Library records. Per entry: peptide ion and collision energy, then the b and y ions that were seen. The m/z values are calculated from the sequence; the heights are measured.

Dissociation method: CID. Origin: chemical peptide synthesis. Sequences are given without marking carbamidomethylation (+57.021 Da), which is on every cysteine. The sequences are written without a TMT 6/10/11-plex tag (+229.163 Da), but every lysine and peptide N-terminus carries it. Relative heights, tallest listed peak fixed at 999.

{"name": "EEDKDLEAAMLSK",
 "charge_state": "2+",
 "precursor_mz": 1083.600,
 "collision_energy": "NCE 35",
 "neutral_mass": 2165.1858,
 "peakList": {"359.213": [50, "b1"], "376.276": [190, "y1"], "463.308": [390, "y2"], "488.255": [50, "b2"], "576.392": [170, "y3"], "603.282": [509, "b3"], "603.834": [30, "y9++"], "659.351": [70, "b7++"], "694.869": [100, "b8++"], "707.432": [220, "y4"], "730.388": [140, "b9++"], "778.469": [310, "y5"], "782.463": [999, "y10++"], "795.908": [260, "b10++"], "839.976": [200, "y11++"], "849.507": [569, "y6"], "852.450": [80, "b11++"], "895.966": [230, "b12++"], "904.497": [350, "y12++"], "960.540": [150, "b4"], "978.549": [290, "y7"], "1091.633": [659, "y8"], "1188.651": [280, "b6"], "1206.660": [150, "y9"], "1317.694": [480, "b7"], "1388.731": [210, "b8"], "1459.768": [330, "b9"], "1563.918": [579, "y10"], "1590.809": [300, "b10"], "1678.945": [80, "y11"], "1703.893": [270, "b11"], "1790.925": [100, "b12"], "1807.988": [70, "y12"]}}

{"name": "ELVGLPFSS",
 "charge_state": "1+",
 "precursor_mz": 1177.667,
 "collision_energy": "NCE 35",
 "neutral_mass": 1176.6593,
 "peakList": {"359.213": [70, "b1"], "437.203": [20, "y4"], "472.297": [150, "b2"], "571.365": [230, "b3"], "628.387": [539, "b4"], "741.471": [999, "b5"], "819.461": [20, "y8"], "838.524": [20, "b6"], "985.592": [130, "b7"], "1072.624": [150, "b8"]}}

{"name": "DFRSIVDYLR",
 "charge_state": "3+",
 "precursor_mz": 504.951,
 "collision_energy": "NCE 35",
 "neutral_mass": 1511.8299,
 "peakList": {"175.119": [60, "y1"], "288.203": [20, "y2"], "324.687": [60, "b3++"], "333.184": [10, "y5++"], "345.197": [769, "b1"], "368.203": [30, "b4++"], "424.745": [30, "b5++"], "433.243": [10, "y7++"], "451.266": [370, "y3"], "474.279": [50, "b6++"], "492.266": [20, "b2"], "531.793": [400, "b7++"], "566.293": [70, "y4"], "584.827": [999, "y9++"], "613.324": [220, "b8++"], "665.362": [80, "y5"], "669.866": [200, "b9++"], "778.446": [40, "y6"], "865.478": [60, "y7"]}}

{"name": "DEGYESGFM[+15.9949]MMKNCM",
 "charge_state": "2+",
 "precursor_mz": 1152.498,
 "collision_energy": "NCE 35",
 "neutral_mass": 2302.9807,
 "peakList": {"345.197": [302, "b1"], "474.240": [488, "b2"], "531.261": [163, "b3"], "694.325": [325, "b4"], "697.802": [23, "y9++"], "741.318": [46, "y10++"], "781.390": [418, "y4"], "805.839": [46, "y11++"], "823.367": [976, "b5"], "887.371": [70, "y12++"], "910.399": [465, "b6"], "912.430": [511, "y5"], "915.881": [116, "y13++"], "940.935": [558, "b12++"], "967.421": [232, "b7"], "980.403": [93, "y14++"], "997.957": [395, "b13++"], "1043.471": [372, "y6"], "1077.972": [999, "b14++"], "1114.489": [511, "b8"], "1190.506": [116, "y7"], "1261.524": [116, "b9"], "1337.575": [93, "y8"], "1392.565": [186, "b10"], "1394.596": [232, "y9"], "1481.628": [441, "y10"], "1523.605": [116, "b11"], "1610.671": [139, "y11"], "1773.734": [46, "y12"], "1830.755": [186, "y13"], "1959.798": [139, "y14"]}}

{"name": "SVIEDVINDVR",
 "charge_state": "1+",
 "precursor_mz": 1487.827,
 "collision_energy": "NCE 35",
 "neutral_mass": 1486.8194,
 "peakList": {"529.355": [40, "b3"], "658.397": [40, "b4"], "715.410": [280, "y6"], "773.424": [270, "b5"], "830.437": [90, "y7"], "872.493": [180, "b6"], "985.577": [130, "b7"], "1072.563": [10, "y9"], "1099.620": [80, "b8"], "1171.632": [20, "y10"], "1214.647": [999, "b9"], "1313.715": [160, "b10"]}}

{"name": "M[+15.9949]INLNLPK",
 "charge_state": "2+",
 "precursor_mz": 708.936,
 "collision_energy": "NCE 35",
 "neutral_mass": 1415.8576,
 "peakList": {"376.276": [100, "y1"], "377.206": [150, "b1"], "473.328": [999, "y2"], "490.290": [100, "b2"], "586.413": [260, "y3"], "604.333": [200, "b3"], "717.417": [60, "b4"], "813.540": [110, "y5"], "831.460": [220, "b5"], "927.582": [240, "y6"], "944.544": [460, "b6"], "1040.667": [210, "y7"], "1041.596": [100, "b7"]}}

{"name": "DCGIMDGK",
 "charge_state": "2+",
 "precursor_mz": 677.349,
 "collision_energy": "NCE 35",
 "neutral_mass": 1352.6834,
 "peakList": {"345.197": [130, "b1"], "376.276": [40, "y1"], "433.297": [999, "y2"], "505.228": [50, "b2"], "548.324": [70, "y3"], "562.249": [100, "b3"], "792.449": [30, "y5"], "806.374": [60, "b5"], "849.470": [70, "y6"], "921.401": [879, "b6"], "978.422": [30, "b7"], "1009.501": [110, "y7"]}}

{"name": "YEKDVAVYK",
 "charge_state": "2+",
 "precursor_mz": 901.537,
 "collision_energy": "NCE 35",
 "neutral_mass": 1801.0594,
 "peakList": {"376.276": [260, "y1"], "393.234": [70, "b1"], "497.784": [120, "b4++"], "522.276": [100, "b2"], "539.339": [460, "y2"], "547.318": [40, "b5++"], "582.837": [140, "b6++"], "632.371": [180, "b7++"], "638.407": [220, "y3"], "640.903": [270, "y7++"], "705.424": [80, "y8++"], "709.445": [250, "y4"], "713.903": [80, "b8++"], "808.513": [849, "y5"], "879.534": [170, "b3"], "923.540": [180, "y6"], "994.561": [999, "b4"], "1093.629": [220, "b5"], "1164.667": [330, "b6"], "1263.735": [460, "b7"], "1280.798": [180, "y7"], "1409.840": [110, "y8"], "1426.798": [230, "b8"]}}